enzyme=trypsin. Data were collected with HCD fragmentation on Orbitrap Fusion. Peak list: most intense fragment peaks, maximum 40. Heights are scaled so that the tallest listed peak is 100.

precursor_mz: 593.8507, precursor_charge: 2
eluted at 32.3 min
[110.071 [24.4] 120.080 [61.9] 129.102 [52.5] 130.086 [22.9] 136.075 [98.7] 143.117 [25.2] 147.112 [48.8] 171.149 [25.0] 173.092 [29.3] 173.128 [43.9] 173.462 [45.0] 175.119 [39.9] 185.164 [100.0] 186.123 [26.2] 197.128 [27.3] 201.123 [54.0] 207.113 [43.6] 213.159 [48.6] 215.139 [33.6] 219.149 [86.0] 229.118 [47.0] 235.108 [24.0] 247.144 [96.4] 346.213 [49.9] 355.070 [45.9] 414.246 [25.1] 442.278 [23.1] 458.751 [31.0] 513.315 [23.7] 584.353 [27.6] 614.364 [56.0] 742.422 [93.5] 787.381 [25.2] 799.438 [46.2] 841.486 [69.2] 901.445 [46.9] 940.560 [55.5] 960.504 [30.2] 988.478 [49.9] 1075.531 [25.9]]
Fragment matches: b2 at 247.144, y7 at 742.422, a2 at 219.149, y8 at 841.486, imm(F) at 120.080, y6 at 614.364, y9 at 940.560, b3 at 346.213, y1 at 175.119, y5 at 513.315, y4 at 442.278
Proposed peptide: FVVVQTAPAVR
Posterior probability: 99%
Mods: none | Molecular formula: C55H91N15O14 | Mass error: -0.1 ppm | Explained intensity: 36% | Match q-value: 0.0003